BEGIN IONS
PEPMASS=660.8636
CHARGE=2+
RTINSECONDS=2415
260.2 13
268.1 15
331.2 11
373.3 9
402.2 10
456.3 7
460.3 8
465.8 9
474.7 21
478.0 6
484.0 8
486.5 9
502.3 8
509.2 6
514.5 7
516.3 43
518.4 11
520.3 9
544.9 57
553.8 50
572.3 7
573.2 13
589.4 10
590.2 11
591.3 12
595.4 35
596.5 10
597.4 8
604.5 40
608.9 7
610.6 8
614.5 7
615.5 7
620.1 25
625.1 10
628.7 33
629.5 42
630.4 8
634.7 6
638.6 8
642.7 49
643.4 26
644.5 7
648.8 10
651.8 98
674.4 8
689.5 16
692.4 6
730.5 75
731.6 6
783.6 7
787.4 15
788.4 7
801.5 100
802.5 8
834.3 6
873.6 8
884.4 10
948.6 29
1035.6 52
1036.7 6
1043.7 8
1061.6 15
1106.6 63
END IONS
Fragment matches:
| m/z | ion |
|---|---|
| 260.2 | y2 |
| 331.2 | y3 |
| 402.2 | y4 |
| 516.3 | y5 |
| 629.5 | y6 |
| 730.5 | y7 |
| 801.5 | y8 |
| 948.6 | y9 |
| 1035.6 | y10 |
| 518.4 | y10(2+) |
| 1106.6 | y11 |
| 553.8 | y11(2+) |
| 604.5 | y12(2+) |
| 373.3 | b4 |
| 520.3 | b5 |
| 591.3 | b6 |
| 692.4 | b7 |
| 1061.6 | b11 |
| 783.6 | y8-18 |
| 465.8 | y9-18(2+) |
| 502.3 | b5-18 |
| 674.4 | b7-18 |
| 787.4 | b8-18 |
| 651.8 | prec-18(2+) |
| 630.4 | y6+i |
| 731.6 | y7+i |
| 788.4 | b8-18+i |
| 802.5 | y8+i |
| 1036.7 | y10+i |
ID: ITASM[Oxidation]ATINAALK [almost certain]
Mods: oxidation on M5
Calculated monoisotopic mass: 1319.7119 Da
Explained intensity: 61%
Cleavages seen: 11 of 12
Residues whose order the peaks leave open: L12-K13

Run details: Metaproteogenomics of a high-CO2 cold-water geyser groundwater community enriched in Gracilibacteria, sampled over a 12-day time series. Groundwater was sequentially filtered onto 0.2-µm and 0.1-µm filters; metaproteomes were measured for a time series of 0.2-µm filters, pooled size fractions and a bulk 0.1-µm filter to infer Gracilibacteria lifestyle from expressed proteins. Conditions of this sample: organism: groundwater microbial community; material: filtered groundwater biomass; setting: high-CO2 cold-water geyser groundwater; extract: SDS protein extract, in-gel tryptic digest. Proteins were proteolysed with trypsin. Data were collected with CID fragmentation on LTQ Orbitrap Elite. Fragments were measured at unit resolution, so match them within 0.5 m/z.